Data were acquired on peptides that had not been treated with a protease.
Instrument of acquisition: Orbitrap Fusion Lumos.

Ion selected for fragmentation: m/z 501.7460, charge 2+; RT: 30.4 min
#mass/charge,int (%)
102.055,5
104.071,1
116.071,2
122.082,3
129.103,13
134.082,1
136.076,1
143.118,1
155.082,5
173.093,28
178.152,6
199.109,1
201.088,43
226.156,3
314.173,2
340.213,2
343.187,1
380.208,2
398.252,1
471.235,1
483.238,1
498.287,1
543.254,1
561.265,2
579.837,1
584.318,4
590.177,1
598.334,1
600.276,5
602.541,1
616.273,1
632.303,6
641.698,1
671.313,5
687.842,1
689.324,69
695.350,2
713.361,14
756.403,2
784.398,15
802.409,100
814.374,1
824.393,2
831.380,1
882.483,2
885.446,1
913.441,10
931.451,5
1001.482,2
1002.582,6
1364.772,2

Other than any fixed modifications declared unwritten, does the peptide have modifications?
Modifications to report: none.

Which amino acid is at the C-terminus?
Residue: alanine (A).

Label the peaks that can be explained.
102.055 immonium E
173.093 a2
201.088 b2
314.173 b3
398.252 int(LGAR)
543.254 y5-H2O
561.265 y5
598.334 b6
632.303 y6
671.313 y7-H2O
689.324 y7
756.403 a8
784.398 b8
802.409 y8
885.446 a9
913.441 b9
931.451 y9

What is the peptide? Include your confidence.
{"AELGARGEEA": "secure, 99%"}

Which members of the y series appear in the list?
y5, y6, y7, y8 and y9.

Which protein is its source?
5-hydroxymethyl-dUMP N-hydrolase (DNPH1, O43598), residues 60 to 69.

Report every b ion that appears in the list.
b2, b3, b6, b8 and b9.